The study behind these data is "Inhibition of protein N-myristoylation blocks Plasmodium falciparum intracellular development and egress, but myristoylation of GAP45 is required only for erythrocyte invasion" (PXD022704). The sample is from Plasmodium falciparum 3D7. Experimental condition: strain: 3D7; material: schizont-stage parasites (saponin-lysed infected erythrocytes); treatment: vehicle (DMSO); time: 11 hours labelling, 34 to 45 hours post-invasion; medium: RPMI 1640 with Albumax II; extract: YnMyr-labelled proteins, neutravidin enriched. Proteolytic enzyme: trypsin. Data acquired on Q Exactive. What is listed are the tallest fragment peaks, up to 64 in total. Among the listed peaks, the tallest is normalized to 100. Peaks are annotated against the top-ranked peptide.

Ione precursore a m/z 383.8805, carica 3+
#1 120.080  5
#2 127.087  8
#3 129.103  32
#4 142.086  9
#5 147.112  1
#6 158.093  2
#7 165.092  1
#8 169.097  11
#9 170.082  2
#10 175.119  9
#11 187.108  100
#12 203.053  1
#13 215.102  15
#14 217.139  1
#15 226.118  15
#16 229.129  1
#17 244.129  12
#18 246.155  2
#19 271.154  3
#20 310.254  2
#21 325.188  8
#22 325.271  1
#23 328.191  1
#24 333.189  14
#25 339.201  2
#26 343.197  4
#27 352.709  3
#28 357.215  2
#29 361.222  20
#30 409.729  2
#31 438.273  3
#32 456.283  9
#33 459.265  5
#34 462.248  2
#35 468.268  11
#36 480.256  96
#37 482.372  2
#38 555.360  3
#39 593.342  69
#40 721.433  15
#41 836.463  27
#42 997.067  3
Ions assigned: 175.119 = y1, 246.155 = y2, 333.189 = y3, 480.256 = y4, 593.342 = y5, 721.433 = y6, 361.222 = y6 2+, 836.463 = y7, 468.268 = y8 2+, 215.102 = b2, 158.093 = y1-NH3, 229.129 = y2-NH3, 462.248 = y4-H2O, 352.709 = y6-NH3 2+, 409.729 = y7-H2O 2+, 459.265 = y8-H2O 2+, 187.108 = a2, 244.129 = internal-DK, 343.197 = internal-VDK, 357.215 = internal-DKI, 456.283 = internal-VDKI, 120.080 = imm. F
Top candidate: DVVDKIFSAR (prob. 99%)
Modified residues: none | Molecular formula: C51H84N14O16 | Bond coverage: 8 of 9 | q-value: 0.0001 | From protein: Merozoite surface protein 1 (MSP1, Q8I0U8) | Position in protein: 528-537 | Taxon: Plasmodium falciparum